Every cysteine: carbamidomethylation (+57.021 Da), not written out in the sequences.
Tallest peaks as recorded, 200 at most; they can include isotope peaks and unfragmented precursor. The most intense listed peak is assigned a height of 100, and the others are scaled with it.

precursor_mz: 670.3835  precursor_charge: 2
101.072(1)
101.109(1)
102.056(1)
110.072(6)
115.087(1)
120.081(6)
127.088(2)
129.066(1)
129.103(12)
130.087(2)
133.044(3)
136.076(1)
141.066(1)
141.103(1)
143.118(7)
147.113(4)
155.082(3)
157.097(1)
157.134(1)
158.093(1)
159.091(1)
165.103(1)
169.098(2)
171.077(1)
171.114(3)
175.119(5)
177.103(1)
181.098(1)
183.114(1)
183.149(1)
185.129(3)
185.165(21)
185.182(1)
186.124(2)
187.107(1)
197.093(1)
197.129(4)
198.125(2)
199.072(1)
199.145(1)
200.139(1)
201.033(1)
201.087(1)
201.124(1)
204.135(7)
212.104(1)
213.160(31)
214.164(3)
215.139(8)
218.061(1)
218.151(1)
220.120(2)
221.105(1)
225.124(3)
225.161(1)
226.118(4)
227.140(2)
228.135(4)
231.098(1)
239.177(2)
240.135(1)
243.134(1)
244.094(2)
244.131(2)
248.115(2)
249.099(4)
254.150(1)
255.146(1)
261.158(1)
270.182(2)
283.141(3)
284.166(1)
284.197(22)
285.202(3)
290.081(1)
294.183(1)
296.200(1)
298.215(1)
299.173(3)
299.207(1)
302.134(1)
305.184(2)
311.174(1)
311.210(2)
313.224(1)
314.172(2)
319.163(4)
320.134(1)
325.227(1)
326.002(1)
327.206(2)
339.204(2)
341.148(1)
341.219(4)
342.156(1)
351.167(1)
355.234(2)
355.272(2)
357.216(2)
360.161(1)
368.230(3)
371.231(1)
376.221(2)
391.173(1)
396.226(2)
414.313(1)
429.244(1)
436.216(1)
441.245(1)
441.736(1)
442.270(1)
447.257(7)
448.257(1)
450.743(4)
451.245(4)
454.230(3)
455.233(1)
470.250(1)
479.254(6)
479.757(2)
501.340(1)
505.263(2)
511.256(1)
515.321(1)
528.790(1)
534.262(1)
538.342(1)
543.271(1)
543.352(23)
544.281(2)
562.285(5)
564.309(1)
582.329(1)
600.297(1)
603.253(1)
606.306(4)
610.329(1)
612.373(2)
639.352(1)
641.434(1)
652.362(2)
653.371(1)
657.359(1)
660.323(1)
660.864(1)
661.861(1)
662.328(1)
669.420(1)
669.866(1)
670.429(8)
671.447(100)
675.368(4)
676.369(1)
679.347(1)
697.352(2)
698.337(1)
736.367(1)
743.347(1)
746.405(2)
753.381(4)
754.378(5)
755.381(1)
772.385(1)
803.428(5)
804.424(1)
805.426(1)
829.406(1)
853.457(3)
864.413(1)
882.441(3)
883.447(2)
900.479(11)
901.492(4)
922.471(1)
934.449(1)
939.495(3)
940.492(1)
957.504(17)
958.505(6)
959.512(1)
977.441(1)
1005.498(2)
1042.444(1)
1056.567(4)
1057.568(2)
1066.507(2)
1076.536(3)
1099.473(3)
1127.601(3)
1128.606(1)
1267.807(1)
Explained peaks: {"101.072": "internal-GA-CO", "101.109": "imm K", "127.088": "internal-GP-CO", "129.066": "internal-GA", "129.103": "y1-H2O", "130.087": "y1-NH3", "143.118": "internal-AV-CO", "147.113": "y1", "155.082": "internal-GP", "157.097": "internal-VG", "157.134": "internal-LA-CO", "171.114": "internal-AV", "185.129": "internal-LA", "185.165": "a2", "186.124": "y2-H2O", "187.107": "y2-NH3", "204.135": "y2", "212.104": "internal-GPG", "213.160": "b2", "214.164": "b2+i", "226.118": "internal-PGA", "228.135": "internal-AVG", "244.131": "internal-DK", "254.150": "internal-VGP", "283.141": "internal-GPGA", "284.197": "b3", "285.202": "b3+i", "302.134": "y3-NH3", "311.174": "internal-VGPG", "319.163": "y3", "339.204": "internal-PGAL", "341.219": "internal-LAVG", "357.216": "internal-LDK", "429.244": "y4-H2O", "441.736": "y9-H2O(2+)", "447.257": "y4", "448.257": "y4+i", "450.743": "y9(2+)", "451.245": "y9(2+)+i", "454.230": "internal-PGALD", "455.233": "internal-PGALD+i", "470.250": "y10-H2O(2+)", "479.254": "y10(2+)", "479.757": "y10(2+)+i", "528.790": "y11(2+)", "562.285": "y5", "564.309": "y12(2+)", "582.329": "internal-PGALDK", "657.359": "y6-H2O", "675.368": "y6", "676.369": "y6+i", "746.405": "y7", "803.428": "y8", "804.424": "y8+i", "900.479": "y9", "939.495": "y10-H2O", "940.492": "y10-H2O+i", "957.504": "y10", "958.505": "y10+i", "959.512": "y10+2i", "1056.567": "y11", "1057.568": "y11+i", "1127.601": "y12", "1128.606": "y12+i"}
Peptide call: VLAVGPGALDKDGK
Certainty: very high, 99%
Modified residues: none
Chemical formula: C59H102N16O19
Monoisotopic mass: 1338.7507 Da
Error: +1.3 ppm
Share of listed intensity explained: 45%
Cleavages seen: 12 of 13
Protein's organism: Neurospora crassa
Observed mass: 1338.752 Da
Residues whose order the peaks leave open: V1-L2

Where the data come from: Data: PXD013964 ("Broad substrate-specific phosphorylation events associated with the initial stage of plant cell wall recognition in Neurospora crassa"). The origin of the sample is Neurospora crassa. Sample details: strain: FGSC 2489; genotype: wild type; medium: Vogel's salts, pre-grown on 2% sucrose; treatment: D-xylose; dose: 2 mM; time: 2 minute. Proteins were digested with trypsin. Which instrument? Q Exactive.